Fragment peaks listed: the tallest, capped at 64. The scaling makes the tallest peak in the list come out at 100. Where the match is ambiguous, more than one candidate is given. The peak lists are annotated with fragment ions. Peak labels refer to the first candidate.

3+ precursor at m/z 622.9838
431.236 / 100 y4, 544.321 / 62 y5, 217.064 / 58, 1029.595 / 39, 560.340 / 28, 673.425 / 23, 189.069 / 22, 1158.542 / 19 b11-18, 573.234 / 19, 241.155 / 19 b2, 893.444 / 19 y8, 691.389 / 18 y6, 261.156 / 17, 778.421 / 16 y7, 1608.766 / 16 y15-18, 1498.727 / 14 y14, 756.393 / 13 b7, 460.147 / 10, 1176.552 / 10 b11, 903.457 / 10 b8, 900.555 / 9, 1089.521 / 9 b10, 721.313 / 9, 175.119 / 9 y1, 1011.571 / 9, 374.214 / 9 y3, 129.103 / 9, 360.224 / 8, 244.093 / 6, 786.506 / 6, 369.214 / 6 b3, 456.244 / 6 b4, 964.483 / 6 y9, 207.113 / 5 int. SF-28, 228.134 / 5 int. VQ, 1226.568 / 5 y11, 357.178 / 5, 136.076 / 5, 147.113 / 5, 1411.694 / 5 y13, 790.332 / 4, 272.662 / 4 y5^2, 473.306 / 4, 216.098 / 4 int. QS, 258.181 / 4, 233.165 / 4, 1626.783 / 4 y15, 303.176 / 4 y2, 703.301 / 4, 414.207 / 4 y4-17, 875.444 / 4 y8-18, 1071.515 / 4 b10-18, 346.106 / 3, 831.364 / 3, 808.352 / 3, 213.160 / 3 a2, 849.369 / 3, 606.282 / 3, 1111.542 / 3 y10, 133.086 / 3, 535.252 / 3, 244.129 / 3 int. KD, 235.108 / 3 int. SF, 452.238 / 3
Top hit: [Formyl]-IVQSGKDFADSFLGAQR, probability 0.85 / other, probability 0.15
Mods: formylation on the N-terminus; Molecular formula: C82H127N23O27; Theoretical neutral mass: 1865.9272 Da; Mass error: +1.3 ppm; Matched intensity: 56%; Cleavages seen: 14 of 16; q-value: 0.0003; Observed mass: 1865.930 Da

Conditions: Sample: Arabidopsis thaliana. Conditions of this sample: strain: Col-0; material: root; treatment: biotin 150 µM, 1 h; extract: streptavidin pull-down of biotinylated proteins. Proteins were cut into peptides with trypsin. Instrument: Q Exactive HF. Where isotope peaks gave a fragment's charge, it was converted to its singly charged m/z.